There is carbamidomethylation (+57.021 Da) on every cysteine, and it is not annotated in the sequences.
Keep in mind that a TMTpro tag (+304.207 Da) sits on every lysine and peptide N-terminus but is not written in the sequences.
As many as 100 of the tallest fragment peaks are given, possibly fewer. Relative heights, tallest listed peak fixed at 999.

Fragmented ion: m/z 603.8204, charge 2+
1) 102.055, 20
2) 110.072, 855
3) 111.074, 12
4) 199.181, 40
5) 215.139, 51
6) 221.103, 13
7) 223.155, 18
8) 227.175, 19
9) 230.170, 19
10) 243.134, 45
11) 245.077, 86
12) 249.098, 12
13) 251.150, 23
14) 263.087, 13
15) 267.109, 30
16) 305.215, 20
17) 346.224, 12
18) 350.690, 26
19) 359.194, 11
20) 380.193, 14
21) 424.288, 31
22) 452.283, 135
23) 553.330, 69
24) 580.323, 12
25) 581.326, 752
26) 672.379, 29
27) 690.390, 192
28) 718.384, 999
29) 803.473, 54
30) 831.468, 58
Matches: {"FEHLLED": "98%"}
Calculated monoisotopic mass: 1205.6253 Da
Matched intensity: 97%
Bonds covered: 5 of 6
Species: Homo sapiens
Residues the ladder does not order: E6-D7
Fragment annotation: 718.384 = b3, 110.072 = immonium H, 581.326 = b2, 690.390 = a3, 452.283 = b1, 245.077 = y2-H2O, 553.330 = a2, 831.468 = b4, 803.473 = a4, 215.139 = internal LE-CO, 243.134 = internal LE, 199.181 = internal LL-CO, 424.288 = a1, 267.109 = internal EH, 251.150 = internal HL, 102.055 = immonium E, 305.215 = cleaved tag, 227.175 = internal LL, 223.155 = internal HL-CO, 380.193 = internal EHL, 263.087 = y2, 249.098 = internal EH-H2O, 111.074 = immonium H isotope

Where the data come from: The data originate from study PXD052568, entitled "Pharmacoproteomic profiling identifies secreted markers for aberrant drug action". This sample is of Homo sapiens origin. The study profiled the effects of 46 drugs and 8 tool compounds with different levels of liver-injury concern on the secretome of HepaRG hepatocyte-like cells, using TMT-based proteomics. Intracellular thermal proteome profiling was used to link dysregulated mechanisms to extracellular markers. The sample: strain: HepaRG. Enzyme: trypsin.